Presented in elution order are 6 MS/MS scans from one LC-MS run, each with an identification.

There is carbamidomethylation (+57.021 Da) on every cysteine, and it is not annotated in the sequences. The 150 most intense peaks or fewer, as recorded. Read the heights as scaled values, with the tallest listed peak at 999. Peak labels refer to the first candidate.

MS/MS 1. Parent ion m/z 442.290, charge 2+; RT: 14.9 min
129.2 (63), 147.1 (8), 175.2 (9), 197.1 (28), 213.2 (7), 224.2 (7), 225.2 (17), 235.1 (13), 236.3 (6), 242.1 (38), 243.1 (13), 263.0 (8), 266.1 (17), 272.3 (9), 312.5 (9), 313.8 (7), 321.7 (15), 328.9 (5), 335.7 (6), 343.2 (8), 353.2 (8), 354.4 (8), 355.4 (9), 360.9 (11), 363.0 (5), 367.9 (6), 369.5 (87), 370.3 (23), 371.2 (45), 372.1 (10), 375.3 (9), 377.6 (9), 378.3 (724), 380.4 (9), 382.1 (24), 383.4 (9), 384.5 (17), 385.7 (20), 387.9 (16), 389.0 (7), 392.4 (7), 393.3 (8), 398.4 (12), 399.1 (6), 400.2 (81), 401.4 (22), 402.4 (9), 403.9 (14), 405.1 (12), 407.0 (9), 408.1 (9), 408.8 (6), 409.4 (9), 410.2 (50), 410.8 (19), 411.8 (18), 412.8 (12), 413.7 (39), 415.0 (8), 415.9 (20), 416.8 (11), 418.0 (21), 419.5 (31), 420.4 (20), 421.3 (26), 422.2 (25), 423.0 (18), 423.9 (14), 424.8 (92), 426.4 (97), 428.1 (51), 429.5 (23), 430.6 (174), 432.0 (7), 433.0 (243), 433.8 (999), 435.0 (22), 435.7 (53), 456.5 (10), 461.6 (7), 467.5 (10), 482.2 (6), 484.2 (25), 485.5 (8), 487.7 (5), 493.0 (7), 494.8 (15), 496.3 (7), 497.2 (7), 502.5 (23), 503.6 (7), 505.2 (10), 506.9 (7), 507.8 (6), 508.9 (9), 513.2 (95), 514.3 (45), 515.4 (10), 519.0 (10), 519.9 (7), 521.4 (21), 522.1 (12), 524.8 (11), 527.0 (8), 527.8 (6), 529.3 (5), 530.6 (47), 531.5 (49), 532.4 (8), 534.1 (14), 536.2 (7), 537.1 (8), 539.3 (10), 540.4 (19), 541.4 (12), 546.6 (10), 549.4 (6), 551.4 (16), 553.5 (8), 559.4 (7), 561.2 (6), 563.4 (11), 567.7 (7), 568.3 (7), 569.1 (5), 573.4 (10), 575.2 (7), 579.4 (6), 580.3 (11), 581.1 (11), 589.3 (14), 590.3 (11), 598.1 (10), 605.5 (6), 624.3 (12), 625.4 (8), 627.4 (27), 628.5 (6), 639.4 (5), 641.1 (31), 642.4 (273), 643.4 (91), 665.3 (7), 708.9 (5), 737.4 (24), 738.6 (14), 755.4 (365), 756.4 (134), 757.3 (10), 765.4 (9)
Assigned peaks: 378.3 (y(6) 2+); 755.4 (y(6)); 642.4 (y(5)); 433.0 (precursor-H2O 2+); 756.4 (y(6) 13C); 513.2 (y(4)); 643.4 (y(5) 13C); 400.2 (y(3)); 371.2 (b(3)); 242.1 (b(2)); 484.2 (b(4)); 382.1 (y(3)-H2O); 401.4 (y(3) 13C); 372.1 (b(3) 13C)
Best candidate: KIELPRK (95%)
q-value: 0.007
Protein match: Ribosome assembly RNA-binding protein YhbY (yhbY, A0A5C9Q3K2)
Residues: 92-98
Order not shown by the fragments: P5-K7

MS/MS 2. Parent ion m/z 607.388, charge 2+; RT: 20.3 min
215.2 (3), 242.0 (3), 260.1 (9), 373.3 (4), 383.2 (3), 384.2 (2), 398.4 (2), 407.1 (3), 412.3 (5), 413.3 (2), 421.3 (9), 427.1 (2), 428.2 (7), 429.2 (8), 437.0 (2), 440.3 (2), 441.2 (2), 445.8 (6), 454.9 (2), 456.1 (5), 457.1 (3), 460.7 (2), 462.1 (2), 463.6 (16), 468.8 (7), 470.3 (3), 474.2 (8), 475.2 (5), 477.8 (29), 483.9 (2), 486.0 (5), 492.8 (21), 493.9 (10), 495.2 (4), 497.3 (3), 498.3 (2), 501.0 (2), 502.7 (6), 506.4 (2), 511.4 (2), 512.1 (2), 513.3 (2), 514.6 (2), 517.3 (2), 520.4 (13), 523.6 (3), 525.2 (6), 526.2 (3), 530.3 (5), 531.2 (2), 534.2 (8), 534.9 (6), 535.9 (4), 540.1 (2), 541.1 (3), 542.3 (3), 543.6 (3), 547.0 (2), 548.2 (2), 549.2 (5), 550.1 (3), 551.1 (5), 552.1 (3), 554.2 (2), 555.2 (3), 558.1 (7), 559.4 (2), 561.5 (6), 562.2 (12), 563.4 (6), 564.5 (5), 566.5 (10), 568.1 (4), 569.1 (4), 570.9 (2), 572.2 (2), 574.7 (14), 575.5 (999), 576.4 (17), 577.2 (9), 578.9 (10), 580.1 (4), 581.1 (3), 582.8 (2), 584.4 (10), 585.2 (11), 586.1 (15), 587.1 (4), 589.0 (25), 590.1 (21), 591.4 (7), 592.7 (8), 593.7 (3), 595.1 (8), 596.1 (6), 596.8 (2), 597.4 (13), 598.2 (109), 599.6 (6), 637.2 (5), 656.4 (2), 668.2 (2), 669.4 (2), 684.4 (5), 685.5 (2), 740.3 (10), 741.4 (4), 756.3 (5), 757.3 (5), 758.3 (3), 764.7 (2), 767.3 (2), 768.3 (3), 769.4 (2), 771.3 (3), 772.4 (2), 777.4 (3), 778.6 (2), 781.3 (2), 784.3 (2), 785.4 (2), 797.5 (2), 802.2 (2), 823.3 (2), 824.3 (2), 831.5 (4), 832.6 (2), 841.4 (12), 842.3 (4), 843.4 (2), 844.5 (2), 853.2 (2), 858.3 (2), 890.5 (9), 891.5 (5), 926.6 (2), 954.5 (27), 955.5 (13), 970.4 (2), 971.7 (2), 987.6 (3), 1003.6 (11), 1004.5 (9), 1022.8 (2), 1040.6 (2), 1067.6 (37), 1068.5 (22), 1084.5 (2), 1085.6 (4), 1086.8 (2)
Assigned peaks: 598.2 (precursor-H2O 2+); 1067.6 (b(9)); 477.8 (b(8) 2+); 954.5 (b(8)); 1068.5 (b(9) 13C); 955.5 (b(8) 13C)
Best candidate: ILRM(ox)PITLLK (90%)
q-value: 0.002
Protein match: Sialidase (nanH, P0C6E9)
Residues: 764-773
Order not shown by the fragments: I1-L8

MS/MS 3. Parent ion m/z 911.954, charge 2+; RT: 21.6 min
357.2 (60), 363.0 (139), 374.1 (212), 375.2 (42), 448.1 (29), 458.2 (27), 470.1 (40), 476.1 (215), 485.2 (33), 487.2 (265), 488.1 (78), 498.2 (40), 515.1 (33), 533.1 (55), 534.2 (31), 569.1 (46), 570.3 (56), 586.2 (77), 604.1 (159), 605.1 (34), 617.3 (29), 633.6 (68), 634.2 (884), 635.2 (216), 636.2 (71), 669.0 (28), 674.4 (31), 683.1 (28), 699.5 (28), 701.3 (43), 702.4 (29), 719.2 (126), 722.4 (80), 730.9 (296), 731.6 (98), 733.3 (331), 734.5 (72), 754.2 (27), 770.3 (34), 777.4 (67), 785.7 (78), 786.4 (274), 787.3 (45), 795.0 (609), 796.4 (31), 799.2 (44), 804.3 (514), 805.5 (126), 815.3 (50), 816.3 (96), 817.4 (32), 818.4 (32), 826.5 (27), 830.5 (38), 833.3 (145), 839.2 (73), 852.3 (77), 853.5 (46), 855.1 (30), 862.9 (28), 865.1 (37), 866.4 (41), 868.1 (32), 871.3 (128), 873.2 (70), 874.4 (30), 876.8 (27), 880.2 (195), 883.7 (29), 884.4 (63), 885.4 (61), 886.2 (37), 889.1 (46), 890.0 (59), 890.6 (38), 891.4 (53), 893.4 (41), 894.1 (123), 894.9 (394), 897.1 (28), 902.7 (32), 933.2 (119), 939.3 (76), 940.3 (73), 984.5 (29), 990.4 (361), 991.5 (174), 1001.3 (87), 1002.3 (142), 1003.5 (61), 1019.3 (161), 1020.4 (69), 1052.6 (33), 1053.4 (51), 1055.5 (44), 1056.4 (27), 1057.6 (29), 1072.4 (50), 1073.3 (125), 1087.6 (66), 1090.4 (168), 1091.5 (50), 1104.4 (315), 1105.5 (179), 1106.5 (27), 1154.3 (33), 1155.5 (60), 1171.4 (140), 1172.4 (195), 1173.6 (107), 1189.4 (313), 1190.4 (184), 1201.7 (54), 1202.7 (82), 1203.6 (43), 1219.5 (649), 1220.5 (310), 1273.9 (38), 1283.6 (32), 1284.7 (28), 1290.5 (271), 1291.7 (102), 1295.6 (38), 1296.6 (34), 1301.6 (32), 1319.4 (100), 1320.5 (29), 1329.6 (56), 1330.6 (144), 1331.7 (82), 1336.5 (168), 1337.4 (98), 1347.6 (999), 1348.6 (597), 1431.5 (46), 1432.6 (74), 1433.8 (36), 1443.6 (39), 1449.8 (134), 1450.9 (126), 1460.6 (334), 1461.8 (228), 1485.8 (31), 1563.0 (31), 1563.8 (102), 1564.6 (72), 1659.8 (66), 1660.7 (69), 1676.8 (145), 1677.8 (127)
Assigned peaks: 1347.6 (y(13)); 634.2 (y(5)); 1219.5 (y(11)); 795.0 (y(15) 2+); 1348.6 (y(13) 13C); 804.3 (y(7)); 990.4 (y(9)); 1460.6 (y(14)); 733.3 (y(6)); 1104.4 (y(10)); 1189.4 (b(12)); 1220.5 (y(11) 13C); 730.9 (y(14) 2+); 786.4 (y(7)-H2O); 1290.5 (y(12)); 487.2 (y(4)); 1461.8 (y(14) 13C); 635.2 (y(5) 13C); 476.1 (b(4)); 374.1 (y(3)); 1172.4 (b(12)-NH3); 1190.4 (b(12) 13C); 1105.5 (y(10) 13C); 991.5 (y(9) 13C); 1336.5 (b(13)); 1090.4 (b(11)); 1019.3 (b(10)); 604.1 (b(6)); 833.3 (b(8)); 1676.8 (b(16)); 1330.6 (y(13)-NH3); 1002.3 (b(10)-NH3); 1171.4 (b(12)-H2O); 363.0 (b(3)); 1677.8 (b(16) 13C); 719.2 (b(7)); 805.5 (y(7) 13C); 1073.3 (b(11)-NH3); 1173.6 (b(12)-NH3 13C); 1291.7 (y(12) 13C); 1319.4 (b(13)-NH3); 1337.4 (b(13) 13C); 816.3 (b(8)-NH3); 1001.3 (b(10)-H2O); 1331.7 (y(13)-NH3 13C); 488.1 (y(4) 13C); 586.2 (b(6)-H2O); 1432.6 (b(14)-NH3); 734.5 (y(6) 13C); 873.2 (b(9)-NH3); 1020.4 (b(10) 13C); 1329.6 (y(13)-H2O); 533.1 (b(5)); 1072.4 (b(11)-H2O); 1091.5 (b(11) 13C); 815.3 (b(8)-H2O); 1431.5 (b(14)-H2O); 375.2 (y(3) 13C); 1443.6 (y(14)-NH3); 605.1 (b(6) 13C); 515.1 (b(5)-H2O); 817.4 (b(8)-NH3 13C); 874.4 (b(9)-NH3 13C); 1320.5 (b(13)-NH3 13C); 448.1 (a(4))
Best candidate: SFQIGADNGEAVM(ox)LNIK (99%)
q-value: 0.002
Protein match: Flagellin C (flaC, P0C6C5)
Residues: 146-162
Order not shown by the fragments: S1-F2, G9-E10, N15-I16

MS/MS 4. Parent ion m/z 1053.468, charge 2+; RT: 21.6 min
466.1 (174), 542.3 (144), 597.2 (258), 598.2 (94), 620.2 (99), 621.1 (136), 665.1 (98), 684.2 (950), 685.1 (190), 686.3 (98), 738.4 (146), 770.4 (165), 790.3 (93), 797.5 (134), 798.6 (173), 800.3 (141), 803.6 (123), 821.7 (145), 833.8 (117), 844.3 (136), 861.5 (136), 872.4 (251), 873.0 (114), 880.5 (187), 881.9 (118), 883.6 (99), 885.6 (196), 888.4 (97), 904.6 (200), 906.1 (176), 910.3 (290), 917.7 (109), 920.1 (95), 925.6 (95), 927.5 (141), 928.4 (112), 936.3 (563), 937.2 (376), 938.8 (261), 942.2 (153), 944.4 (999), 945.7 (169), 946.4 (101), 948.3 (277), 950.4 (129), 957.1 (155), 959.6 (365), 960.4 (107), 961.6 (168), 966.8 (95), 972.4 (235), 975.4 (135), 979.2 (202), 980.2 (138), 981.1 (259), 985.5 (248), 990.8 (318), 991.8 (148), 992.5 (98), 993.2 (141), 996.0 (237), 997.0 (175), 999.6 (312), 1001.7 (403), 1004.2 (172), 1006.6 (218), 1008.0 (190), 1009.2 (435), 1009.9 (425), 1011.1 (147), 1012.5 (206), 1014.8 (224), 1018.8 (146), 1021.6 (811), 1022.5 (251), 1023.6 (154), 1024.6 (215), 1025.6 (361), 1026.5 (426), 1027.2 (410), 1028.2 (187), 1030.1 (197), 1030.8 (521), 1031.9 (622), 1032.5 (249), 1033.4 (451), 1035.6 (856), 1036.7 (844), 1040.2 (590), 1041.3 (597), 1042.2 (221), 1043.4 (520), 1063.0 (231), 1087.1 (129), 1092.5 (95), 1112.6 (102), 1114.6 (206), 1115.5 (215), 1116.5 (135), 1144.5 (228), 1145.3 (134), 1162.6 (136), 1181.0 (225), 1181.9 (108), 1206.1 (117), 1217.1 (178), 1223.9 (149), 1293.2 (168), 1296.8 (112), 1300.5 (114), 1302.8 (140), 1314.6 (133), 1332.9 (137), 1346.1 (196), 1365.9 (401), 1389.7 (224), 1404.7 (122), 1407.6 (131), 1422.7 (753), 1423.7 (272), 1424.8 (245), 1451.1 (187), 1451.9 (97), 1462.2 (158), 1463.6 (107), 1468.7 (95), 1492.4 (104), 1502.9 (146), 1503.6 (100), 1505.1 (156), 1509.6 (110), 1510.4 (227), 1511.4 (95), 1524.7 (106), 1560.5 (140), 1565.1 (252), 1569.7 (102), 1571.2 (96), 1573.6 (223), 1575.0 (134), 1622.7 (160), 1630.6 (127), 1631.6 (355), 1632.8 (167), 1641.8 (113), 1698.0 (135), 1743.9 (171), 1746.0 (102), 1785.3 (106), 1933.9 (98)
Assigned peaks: 944.4 (y(8)); 684.2 (y(6)); 1422.7 (b(14)); 936.3 (y(18) 2+); 1043.4 (y(9)); 1009.9 (y(19) 2+); 1423.7 (b(14) 13C); 597.2 (y(5)); 1144.5 (b(12)-H2O); 1573.6 (y(15)); 1114.6 (y(10)); 685.1 (y(6) 13C); 466.1 (y(4)); 1743.9 (y(17)); 1622.7 (b(16)-H2O); 1162.6 (b(12)); 975.4 (b(10)-NH3); 797.5 (y(7)); 1145.3 (b(12)-H2O 13C); 1630.6 (y(16)); 1300.5 (y(12)); 1509.6 (b(15)); 992.5 (b(10)); 598.2 (y(5) 13C)
Best candidate: SFQIGADSGEAVM(ox)LSMGSM(ox)R (85%); alternatively SFQIGADSGEAVM(ox)LSM(ox)GSMR (15%)
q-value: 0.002
Protein match: Flagellin B (flaB, P0C6C4)
Residues: 146-165
Order not shown by the fragments: A6-S8, G9-E10, G17-R20

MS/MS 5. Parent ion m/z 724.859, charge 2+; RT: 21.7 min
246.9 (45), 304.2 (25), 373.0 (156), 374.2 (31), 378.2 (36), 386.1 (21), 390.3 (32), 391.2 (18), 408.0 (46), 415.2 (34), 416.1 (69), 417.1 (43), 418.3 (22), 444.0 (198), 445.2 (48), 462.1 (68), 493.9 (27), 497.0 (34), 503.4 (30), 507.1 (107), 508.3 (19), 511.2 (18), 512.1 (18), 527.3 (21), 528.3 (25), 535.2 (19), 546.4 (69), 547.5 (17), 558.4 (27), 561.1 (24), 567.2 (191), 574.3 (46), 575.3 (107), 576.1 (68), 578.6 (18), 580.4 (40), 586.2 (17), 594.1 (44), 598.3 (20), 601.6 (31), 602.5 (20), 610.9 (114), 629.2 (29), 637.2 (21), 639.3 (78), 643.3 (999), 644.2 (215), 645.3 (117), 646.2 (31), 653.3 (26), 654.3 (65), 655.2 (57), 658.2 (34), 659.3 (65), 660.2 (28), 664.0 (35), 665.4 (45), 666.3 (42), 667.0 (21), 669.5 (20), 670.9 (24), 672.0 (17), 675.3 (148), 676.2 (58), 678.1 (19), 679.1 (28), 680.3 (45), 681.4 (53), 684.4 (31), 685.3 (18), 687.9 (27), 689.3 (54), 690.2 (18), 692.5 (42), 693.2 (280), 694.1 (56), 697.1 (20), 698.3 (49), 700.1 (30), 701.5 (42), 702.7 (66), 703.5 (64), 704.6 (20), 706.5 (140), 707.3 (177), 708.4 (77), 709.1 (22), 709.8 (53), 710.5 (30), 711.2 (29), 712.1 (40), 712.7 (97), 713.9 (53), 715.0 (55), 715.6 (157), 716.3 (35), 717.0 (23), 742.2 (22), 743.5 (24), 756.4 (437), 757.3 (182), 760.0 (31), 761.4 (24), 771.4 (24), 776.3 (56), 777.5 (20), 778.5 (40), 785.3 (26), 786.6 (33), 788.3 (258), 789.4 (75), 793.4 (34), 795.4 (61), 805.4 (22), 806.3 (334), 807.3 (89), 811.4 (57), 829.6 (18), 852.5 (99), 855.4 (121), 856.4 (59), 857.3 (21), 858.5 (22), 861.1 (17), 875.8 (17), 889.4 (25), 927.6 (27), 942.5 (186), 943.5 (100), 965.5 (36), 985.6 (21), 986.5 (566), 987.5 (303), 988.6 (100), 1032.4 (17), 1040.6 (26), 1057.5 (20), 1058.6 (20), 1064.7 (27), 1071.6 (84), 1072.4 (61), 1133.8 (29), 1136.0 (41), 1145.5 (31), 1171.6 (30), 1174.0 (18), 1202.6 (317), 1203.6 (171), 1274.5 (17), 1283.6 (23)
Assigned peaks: 643.3 (y(5)); 756.4 (y(6)); 806.3 (b(7)); 1202.6 (y(10)); 693.2 (b(6)); 788.3 (b(7)-H2O); 644.2 (y(5) 13C); 942.5 (y(8)); 757.3 (y(6) 13C); 1203.6 (y(10) 13C); 715.6 (precursor-H2O 2+); 675.3 (b(6)-H2O or y(11) 2+); 855.4 (y(7)); 507.1 (b(4)); 943.5 (y(8) 13C); 807.3 (b(7) 13C); 1071.6 (y(9)); 789.4 (b(7)-H2O 13C); 1072.4 (y(9) 13C); 856.4 (y(7) 13C); 694.1 (b(6) 13C); 594.1 (b(5)); 378.2 (b(3)); 1145.5 (b(10)); 304.2 (y(2)); 508.3 (b(4) 13C); 1032.4 (b(9)); 1274.5 (b(11))
Best candidate: VM(ox)MESVLPEIER (99%)
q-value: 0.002
Order not shown by the fragments: V1-M2, P8-E9

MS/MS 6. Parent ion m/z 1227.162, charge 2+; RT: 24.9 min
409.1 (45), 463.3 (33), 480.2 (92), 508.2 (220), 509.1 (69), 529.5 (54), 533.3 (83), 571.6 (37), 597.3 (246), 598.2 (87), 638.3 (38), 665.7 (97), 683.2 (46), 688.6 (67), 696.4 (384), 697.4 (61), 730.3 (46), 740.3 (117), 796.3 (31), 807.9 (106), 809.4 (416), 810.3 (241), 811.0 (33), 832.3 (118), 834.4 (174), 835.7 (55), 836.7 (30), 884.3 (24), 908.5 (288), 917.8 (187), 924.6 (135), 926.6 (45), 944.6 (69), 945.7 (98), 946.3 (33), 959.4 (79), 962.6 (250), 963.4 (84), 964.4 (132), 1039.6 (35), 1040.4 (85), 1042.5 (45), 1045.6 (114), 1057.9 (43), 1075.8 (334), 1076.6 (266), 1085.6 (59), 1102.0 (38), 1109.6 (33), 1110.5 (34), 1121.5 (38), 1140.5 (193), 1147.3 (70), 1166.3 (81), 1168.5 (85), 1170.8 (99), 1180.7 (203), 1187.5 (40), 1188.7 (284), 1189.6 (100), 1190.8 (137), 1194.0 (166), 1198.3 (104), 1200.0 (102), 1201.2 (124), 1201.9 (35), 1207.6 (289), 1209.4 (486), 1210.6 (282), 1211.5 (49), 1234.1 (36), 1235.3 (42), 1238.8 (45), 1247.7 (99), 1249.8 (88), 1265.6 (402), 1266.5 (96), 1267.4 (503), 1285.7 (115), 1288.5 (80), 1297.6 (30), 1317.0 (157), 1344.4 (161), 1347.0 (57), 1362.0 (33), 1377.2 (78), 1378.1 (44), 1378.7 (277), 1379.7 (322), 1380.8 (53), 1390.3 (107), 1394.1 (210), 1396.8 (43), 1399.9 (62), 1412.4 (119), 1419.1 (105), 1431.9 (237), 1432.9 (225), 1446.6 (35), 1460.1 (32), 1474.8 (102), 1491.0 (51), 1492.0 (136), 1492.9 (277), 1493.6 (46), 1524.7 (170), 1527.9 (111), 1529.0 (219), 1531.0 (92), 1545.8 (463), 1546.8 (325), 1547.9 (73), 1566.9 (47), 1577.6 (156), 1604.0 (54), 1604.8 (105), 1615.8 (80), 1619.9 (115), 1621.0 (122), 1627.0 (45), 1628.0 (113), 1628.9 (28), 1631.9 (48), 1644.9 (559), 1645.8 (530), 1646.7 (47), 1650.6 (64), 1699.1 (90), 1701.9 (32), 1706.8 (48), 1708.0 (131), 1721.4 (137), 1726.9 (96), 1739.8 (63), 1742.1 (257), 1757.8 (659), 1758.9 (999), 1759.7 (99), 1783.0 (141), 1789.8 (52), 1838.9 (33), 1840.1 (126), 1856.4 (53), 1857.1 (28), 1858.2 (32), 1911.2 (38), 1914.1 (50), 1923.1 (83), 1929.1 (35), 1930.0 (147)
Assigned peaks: 1757.8 (y(17)); 1644.9 (y(16)); 1645.8 (y(16) 13C); 1545.8 (y(15)); 809.4 (b(8)); 1265.6 (b(13)); 696.4 (b(7)); 1075.8 (y(10)); 1546.8 (y(15) 13C); 908.5 (b(9)); 1188.7 (y(11)); 1378.7 (b(14)); 1076.6 (y(10) 13C); 962.6 (y(9)); 597.3 (b(6)); 810.3 (b(8) 13C); 1431.9 (y(14)); 1432.9 (y(14) 13C); 508.2 (b(5)-H2O); 834.4 (y(8)); 1492.0 (b(15)); 1621.0 (b(16) 13C); 1619.9 (b(16)); 1474.8 (b(15)-NH3); 1189.6 (y(11) 13C); 1247.7 (b(13)-H2O); 1266.5 (b(13) 13C); 598.2 (b(6) 13C); 533.3 (y(5)); 697.4 (b(7) 13C); 1706.8 (b(17)); 730.3 (y(7)-NH3); 409.1 (b(4)-H2O); 1627.0 (y(16)-H2O); 1109.6 (b(11)); 1858.2 (y(18) 13C); 1857.1 (y(18))
Best candidate: (pyro)-QLDSVAVIVNSGVILQSDVDSALK (99%)
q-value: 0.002
Protein match: Chaperone SurA (surA, Q9KUS0)
Residues: 26-49
Order not shown by the fragments: Q1-A6, G12-V13, D18-V19, D20-K24

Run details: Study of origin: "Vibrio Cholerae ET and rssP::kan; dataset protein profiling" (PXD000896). Sample origin: Vibrio cholerae. The study asks how the rhomboid-like protease rhombosortase (RssP) affects the release of GlyGly-CTERM proteins such as the serine protease VesB by Vibrio cholerae. Culture supernatants of wild type and an rssP::kan insertion mutant grown in LB were pooled from three experiments, separated by SDS-PAGE into ten gel segments and compared by spectral counting. Pooled culture supernatants (20 µg protein) run on 10% Bis-Tris gel, cut into ten segments, reduced, alkylated, trypsin-digested; nanoLC-MS/MS on NanoAcquity with LTQ Orbitrap Velos, data-dependent top-15 acquisition. Conditions of this sample: strain: N16961 (El Tor O1); material: culture supernatant; genotype: rssP::kan (rhombosortase VC1981 insertion mutant); medium: LB broth; fraction: gel segment 10. Digest: trypsin. Source instrument: LTQ Orbitrap Velos. Fragments were measured at unit resolution, so match them within 0.5 m/z.